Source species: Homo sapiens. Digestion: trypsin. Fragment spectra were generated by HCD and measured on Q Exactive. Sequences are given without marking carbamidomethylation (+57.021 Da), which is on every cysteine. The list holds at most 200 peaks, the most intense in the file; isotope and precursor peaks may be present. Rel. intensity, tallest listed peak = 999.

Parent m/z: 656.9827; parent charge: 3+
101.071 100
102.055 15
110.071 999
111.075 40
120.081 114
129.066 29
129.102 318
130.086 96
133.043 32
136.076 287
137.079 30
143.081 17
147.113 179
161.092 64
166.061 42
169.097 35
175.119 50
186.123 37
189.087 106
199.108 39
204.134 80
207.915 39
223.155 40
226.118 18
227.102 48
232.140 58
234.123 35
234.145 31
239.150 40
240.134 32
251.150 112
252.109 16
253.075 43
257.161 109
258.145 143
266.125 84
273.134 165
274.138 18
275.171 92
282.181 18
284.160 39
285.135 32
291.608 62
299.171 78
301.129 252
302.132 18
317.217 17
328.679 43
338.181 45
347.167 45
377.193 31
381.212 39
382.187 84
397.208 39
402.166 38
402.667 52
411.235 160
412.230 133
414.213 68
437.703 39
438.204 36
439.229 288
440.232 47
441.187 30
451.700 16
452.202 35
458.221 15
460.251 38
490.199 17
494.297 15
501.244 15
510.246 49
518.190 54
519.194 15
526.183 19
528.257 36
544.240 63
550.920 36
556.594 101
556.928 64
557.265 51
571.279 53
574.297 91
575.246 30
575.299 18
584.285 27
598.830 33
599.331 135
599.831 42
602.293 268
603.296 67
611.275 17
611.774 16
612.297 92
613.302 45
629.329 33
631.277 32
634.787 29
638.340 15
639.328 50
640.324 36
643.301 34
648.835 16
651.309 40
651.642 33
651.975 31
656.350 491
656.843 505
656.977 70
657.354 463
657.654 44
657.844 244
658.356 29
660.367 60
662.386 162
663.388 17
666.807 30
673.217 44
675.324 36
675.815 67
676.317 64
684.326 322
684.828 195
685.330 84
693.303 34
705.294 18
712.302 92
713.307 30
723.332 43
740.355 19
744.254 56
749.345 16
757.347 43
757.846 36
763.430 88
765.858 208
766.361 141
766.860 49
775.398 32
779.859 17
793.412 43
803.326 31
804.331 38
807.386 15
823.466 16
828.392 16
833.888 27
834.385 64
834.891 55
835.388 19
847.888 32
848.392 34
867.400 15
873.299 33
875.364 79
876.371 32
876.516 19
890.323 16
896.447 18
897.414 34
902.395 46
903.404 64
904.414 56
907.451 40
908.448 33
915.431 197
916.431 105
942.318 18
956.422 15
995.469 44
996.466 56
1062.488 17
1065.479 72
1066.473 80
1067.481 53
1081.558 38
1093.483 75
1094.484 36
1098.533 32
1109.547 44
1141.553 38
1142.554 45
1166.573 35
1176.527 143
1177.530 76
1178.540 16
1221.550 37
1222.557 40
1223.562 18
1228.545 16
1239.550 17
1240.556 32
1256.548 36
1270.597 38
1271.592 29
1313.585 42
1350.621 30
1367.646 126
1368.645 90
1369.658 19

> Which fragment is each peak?
147.113 y1; 275.171 y2; 412.230 y3; 328.679 y5 2+; 793.412 y6; 397.208 y6 2+; 907.451 y7; 1141.553 y9; 571.279 y9 2+; 1270.597 y10; 1367.646 y11; 684.326 y11 2+; 765.858 y12 2+; 834.385 y13 2+; 556.594 y13 3+; 189.087 b2; 439.229 b4; 602.293 b5; 828.392 b7; 1062.488 b9; 1176.527 b10; 1313.585 b11; 847.888 b14 2+; 129.102 y1-H2O; 130.086 y1-NH3; 257.161 y2-H2O; 258.145 y2-NH3; 639.328 y5-NH3; 1350.621 y11-NH3; 675.324 y11-H2O 2+; 675.815 y11-NH3 2+; 757.347 y12-NH3 2+; 284.160 b3-H2O; 584.285 b5-H2O; 897.414 b8-H2O; 903.404 b15-NH3 2+; 161.092 a2; 411.235 a4; 574.297 a5; 651.309 precursor-NH3 3+; 656.977 precursor 3+; 199.108 internal PE-CO; 223.155 internal LH-CO; 227.102 internal PE; 251.150 internal LH; 252.109 internal NH; 266.125 internal HQ; 273.134 internal HY-CO; 285.135 internal FH; 301.129 internal HY; 338.181 internal SLH; 382.187 internal HPF; 414.213 internal LHY; 501.244 internal SLHY; 510.246 internal PFHQ; 575.246 internal PESFN; 712.302 internal PESFNH; 101.071 imm Q; 102.055 imm E; 110.071 imm H; 120.081 imm F; 136.076 imm Y; 111.075 imm H isotope; 137.079 imm Y isotope; 274.138 internal HY-CO isotope; 302.132 internal HY isotope; 440.232 b4 isotope; 556.928 y13 3+ isotope; 557.265 y13 3+ 2nd isotope; 575.299 a5 isotope; 603.296 b5 isotope; 651.642 precursor-NH3 3+ isotope; 651.975 precursor-NH3 3+ 2nd isotope; 676.317 y11-NH3 2+ isotope; 684.828 y11 2+ isotope; 685.330 y11 2+ 2nd isotope; 713.307 internal PESFNH isotope; 757.846 y12-NH3 2+ isotope; 766.361 y12 2+ isotope; 766.860 y12 2+ 2nd isotope; 834.891 y13 2+ isotope; 835.388 y13 2+ 2nd isotope; 848.392 b14 2+ isotope; 908.448 y7 isotope; 1142.554 y9 isotope; 1177.530 b10 isotope; 1178.540 b10 2nd isotope; 1271.592 y10 isotope; 1368.645 y11 isotope; 1369.658 y11 2nd isotope

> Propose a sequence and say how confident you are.
TSLHYPESFNHPFHQK [high, 99%]